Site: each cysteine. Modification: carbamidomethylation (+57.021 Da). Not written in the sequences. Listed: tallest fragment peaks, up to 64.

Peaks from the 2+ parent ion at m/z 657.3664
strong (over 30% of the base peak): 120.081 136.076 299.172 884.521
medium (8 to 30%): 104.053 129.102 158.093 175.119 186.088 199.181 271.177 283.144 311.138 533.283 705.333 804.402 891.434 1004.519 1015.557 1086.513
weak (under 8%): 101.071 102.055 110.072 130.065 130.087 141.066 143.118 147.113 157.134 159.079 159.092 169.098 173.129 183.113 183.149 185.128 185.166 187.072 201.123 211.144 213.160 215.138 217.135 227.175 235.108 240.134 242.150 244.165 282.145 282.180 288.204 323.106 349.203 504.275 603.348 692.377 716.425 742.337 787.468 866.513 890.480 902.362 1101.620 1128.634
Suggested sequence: NALMPALVELSR
Est. probability: 98%
Modifications: none; Elemental formula: C57H100N16O17S; Calculated mass: 1312.7173 Da; Precursor error: +0.7 ppm; Bonds covered: 8 of 11; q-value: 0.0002; Source protein: Nucleoside diphosphate kinase (Tb11.02.1260, Q386D5); Precursor neutral mass: 1312.718 Da; Order not shown by the fragments: N1-A2, E9-S11
Identified fragments:
Imm-E	102.06
Imm-M	104.05
int AL-28	157.13
a2	158.09
int PA	169.10
int LS-28	173.13
y1	175.12
int LS-18	183.11
int AL	185.13
int LV-28	185.17
b2	186.09
int LS	201.12
int LV	213.16
a3	271.18
b3-17	282.15
int PAL	282.18
b3	299.17
y4	504.28
y5	603.35
y6	716.43
y7	787.47
y8-18	866.51
y8	884.52
y9	1015.56
y10	1128.63

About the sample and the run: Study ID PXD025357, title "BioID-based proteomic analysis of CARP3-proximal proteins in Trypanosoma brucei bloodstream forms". organism=Trypanosoma brucei. Sample conditions: material: cells; time: bloodstream form. Cleaved with trypsin. What were the spectra measured on? Q Exactive. Processing: isotope clusters collapsed and converted to charge 1; other peaks left as measured.